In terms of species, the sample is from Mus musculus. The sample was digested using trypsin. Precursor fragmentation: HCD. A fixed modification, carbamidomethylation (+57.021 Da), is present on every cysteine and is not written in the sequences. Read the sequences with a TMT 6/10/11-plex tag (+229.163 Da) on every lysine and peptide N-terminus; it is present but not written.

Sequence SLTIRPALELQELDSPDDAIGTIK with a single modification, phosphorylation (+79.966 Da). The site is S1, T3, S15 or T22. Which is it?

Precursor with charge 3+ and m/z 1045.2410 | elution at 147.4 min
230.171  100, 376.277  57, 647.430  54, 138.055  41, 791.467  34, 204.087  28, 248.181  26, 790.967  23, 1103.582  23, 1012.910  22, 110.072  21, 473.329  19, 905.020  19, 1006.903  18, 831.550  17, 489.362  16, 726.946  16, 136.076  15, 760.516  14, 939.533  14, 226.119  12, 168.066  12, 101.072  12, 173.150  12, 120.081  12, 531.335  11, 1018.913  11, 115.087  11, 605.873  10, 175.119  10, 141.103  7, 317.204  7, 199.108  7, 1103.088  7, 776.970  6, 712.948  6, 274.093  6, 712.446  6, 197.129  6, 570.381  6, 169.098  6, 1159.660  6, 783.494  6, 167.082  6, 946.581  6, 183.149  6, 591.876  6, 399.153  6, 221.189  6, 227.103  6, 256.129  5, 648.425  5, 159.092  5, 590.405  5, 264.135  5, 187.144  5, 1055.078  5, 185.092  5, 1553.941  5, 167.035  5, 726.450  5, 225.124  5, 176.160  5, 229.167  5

What is seen for y4 at 647.430, y5 at 760.516 and y6 at 831.550 fits S15 and does not fit T22. Localization to S15 is in line with b3 at 531.335, b12 2+ at 790.967 and b14 2+ at 905.020; localization to T3 is not. When tested against b3 at 531.335, b12 2+ at 790.967 and b14 2+ at 905.020, the placement at S15 holds and the placement at S1 does not. The site of modification is S15; the peptide is SLTIRPALELQELDS(+79.97)PDDAIGTIK.

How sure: 99%
Assigned peaks: whole tag = 230.171; y1 = 376.277; y4 = 647.430; b12 2+ isotope = 791.467; b12 2+ = 790.967; b14 2+ = 905.020; y6 = 831.550; y2 = 489.362; y5 = 760.516; b15-H3PO4 2+ = 939.533; imm. Q = 101.072; b3 = 531.335; b9 2+ = 605.873; b1 = 317.204; b18-H3PO4 2+ = 1103.088; b5-NH3 = 783.494; y7 = 946.581; int(PDDA) = 399.153; y3 = 590.405; b11 2+ = 726.450